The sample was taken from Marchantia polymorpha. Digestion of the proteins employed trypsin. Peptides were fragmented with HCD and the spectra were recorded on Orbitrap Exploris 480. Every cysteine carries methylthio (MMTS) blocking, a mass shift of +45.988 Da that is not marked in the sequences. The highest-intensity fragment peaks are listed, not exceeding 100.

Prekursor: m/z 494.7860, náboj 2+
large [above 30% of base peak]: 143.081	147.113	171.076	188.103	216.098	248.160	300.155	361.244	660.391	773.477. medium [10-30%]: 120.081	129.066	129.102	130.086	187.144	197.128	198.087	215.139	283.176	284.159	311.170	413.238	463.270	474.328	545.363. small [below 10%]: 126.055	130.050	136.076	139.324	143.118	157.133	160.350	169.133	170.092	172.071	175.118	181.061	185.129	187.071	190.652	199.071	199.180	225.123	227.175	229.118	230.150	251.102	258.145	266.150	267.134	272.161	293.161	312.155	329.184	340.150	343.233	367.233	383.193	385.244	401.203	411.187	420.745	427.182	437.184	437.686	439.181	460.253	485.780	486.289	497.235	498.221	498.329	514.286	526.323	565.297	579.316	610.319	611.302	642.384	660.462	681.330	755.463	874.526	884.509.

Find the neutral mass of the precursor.
(m/z − 1.00728) × 2 = 987.557 Da.

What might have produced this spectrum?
{"NTIDAILTK": "99%"}

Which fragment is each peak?
y1-18 = 129.102, y1-17 = 130.086, y1 = 147.113, int(AI-28) = 157.133, int(AI) = 185.129, int(DA) = 187.071, int(TI-28) = 187.144, a2 = 188.103, int(TI-18) = 197.128, b2-18 = 198.087, b2-17 = 199.071, int(IL-28) = 199.180, int(TI) = 215.139, b2 = 216.098, int(IL) = 227.175, int(ID) = 229.118, y2-18 = 230.150, y2 = 248.160, int(IDA) = 300.155, b3-18 = 311.170, b3-17 = 312.155, b3 = 329.184, y3-18 = 343.233, y3 = 361.244, int(TIDA) = 401.203, int(IDAI) = 413.238, b4-17 = 427.182, y4 = 474.328, prec-18(2+) = 485.780, b5-18 = 497.235, b5-17 = 498.221, y5 = 545.363, b6-18 = 610.319, b6-17 = 611.302, y6-18 = 642.384, y6 = 660.391, y7-18 = 755.463, y7 = 773.477, y8 = 874.526